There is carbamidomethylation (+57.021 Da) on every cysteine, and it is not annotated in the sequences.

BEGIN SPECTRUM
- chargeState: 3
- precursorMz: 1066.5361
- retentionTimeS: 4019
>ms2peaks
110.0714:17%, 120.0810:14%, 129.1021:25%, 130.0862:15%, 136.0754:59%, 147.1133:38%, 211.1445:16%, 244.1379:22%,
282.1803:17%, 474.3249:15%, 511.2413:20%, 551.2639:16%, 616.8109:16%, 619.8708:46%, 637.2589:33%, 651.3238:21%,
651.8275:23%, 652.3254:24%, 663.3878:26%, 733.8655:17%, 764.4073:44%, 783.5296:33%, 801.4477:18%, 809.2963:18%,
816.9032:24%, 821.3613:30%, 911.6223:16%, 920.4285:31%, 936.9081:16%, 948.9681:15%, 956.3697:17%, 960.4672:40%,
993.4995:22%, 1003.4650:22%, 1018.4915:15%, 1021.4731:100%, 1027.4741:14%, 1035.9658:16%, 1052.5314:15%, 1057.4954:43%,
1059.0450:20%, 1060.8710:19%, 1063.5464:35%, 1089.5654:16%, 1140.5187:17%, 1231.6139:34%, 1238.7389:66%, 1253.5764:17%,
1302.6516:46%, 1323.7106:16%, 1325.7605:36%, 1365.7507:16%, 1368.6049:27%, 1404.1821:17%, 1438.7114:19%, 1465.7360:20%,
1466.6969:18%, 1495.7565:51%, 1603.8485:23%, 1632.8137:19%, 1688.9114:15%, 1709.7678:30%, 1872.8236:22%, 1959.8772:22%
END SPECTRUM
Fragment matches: 147.1133: y1, 474.3249: y4, 783.5296: y7, 911.6223: y8, 1238.7389: y11, 619.8708: y11^2, 1325.7605: y12, 663.3878: y12^2, 1603.8485: y14, 244.1379: b2, 821.3613: b7, 920.4285: b8, 1021.4731: b9, 511.2413: b9^2, 1231.6139: b11, 1302.6516: b12, 651.8275: b12^2, 1465.7360: b13, 1709.7678: b15, 1872.8236: b16, 1959.8772: b17, 129.1021: y1-H2O, 130.0862: y1-NH3, 1003.4650: b9-H2O, 551.2639: b10-NH3^2, 1404.1821: b25-H2O^2, 1060.8710: prec-NH3^3, 211.1445: int(PI), 282.1803: int(PIA), 136.0754: Y immonium, 652.3254: b12^2 isotope
Ranking:
- SRPAMYDVTPIAYEDYSPDDKPLVTLIK	99%
Mods: none
Molecular formula: C145H225N33O46S
Monoisotopic mass: 3196.6002 Da
Error: -4.3 ppm
Share of listed intensity explained: 56%
Bonds covered: 15 of 27
From protein: Delta and Notch-like epidermal growth factor-related receptor (Dner, Q8JZM4)
Residues: 706-733
Order not fixed by the main ion series: S1-R2, P3-D7, P10-I11, P18-D20, P22-V24, T25-I27

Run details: Organisms in this study: Homo sapiens and Mus musculus. Experimental condition: strain: C57BL/6; material: cerebellum; genotype: wild type; extract: whole tissue lysate (8 M urea); method: Orbitrap Exploris 480. Digestion was done with trypsin. Acquired with HCD fragmentation.